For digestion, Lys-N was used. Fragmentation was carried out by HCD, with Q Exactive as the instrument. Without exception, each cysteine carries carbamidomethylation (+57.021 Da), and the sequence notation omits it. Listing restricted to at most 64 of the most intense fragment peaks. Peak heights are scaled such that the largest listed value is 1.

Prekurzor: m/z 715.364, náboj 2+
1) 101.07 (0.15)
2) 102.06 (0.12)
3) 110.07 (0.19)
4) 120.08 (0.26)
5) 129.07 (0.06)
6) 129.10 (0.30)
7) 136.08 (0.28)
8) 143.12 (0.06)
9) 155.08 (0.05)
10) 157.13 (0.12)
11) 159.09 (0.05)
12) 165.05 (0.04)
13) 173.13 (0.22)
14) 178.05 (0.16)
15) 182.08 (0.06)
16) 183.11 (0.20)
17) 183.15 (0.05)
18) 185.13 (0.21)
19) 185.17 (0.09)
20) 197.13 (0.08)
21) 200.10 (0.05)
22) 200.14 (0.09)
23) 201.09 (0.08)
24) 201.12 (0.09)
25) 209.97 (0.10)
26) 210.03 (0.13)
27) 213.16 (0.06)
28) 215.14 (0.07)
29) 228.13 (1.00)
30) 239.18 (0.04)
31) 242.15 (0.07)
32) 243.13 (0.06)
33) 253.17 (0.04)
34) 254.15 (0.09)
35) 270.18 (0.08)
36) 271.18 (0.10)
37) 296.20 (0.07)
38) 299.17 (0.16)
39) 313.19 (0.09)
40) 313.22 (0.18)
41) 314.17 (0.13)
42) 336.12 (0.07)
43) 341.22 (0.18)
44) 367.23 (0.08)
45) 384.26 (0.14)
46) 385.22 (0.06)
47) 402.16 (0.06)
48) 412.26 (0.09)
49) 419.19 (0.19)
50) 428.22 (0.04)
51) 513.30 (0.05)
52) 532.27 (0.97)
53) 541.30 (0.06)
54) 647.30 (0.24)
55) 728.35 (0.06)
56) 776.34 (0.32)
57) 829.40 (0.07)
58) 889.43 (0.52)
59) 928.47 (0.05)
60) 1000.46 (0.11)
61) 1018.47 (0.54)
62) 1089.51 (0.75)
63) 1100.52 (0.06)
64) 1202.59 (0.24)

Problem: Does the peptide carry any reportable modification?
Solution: No modifications to list.

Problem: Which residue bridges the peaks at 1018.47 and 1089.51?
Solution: The peaks are 71.04 apart, matching alanine (A) with residue mass 71.04.

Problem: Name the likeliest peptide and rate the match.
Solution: AGVLAELEDIRDE
Conf.: near certain
Runners-up: none found

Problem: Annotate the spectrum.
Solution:
101.07: a2
102.06: imm. E
129.07: b2
157.13: internal LA-CO
185.13: internal LA
185.17: internal VL-CO
200.14: a3
201.09: internal AE
213.16: internal VL
215.14: internal EL-CO
228.13: b3
243.13: internal EL
270.18: internal GVL
313.22: a4
314.17: internal LAE
341.22: b4
384.26: a5
385.22: internal DIR
402.16: y3-NH3
412.26: b5
419.19: y3
513.30: a6
532.27: y4
541.30: b6
647.30: y5
776.34: y6
889.43: y7
1000.46: y8-H2O
1018.47: y8
1089.51: y9
1202.59: y10

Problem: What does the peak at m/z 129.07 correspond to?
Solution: The identity of the m/z 129.07 peak is b2: the first 2 residues (AG), charge 1+.

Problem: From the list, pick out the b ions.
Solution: b2, b3, b4, b5 and b6.

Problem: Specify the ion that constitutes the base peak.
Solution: m/z 228.13, ion b3, the first 3 residues (AGV), charge 1+.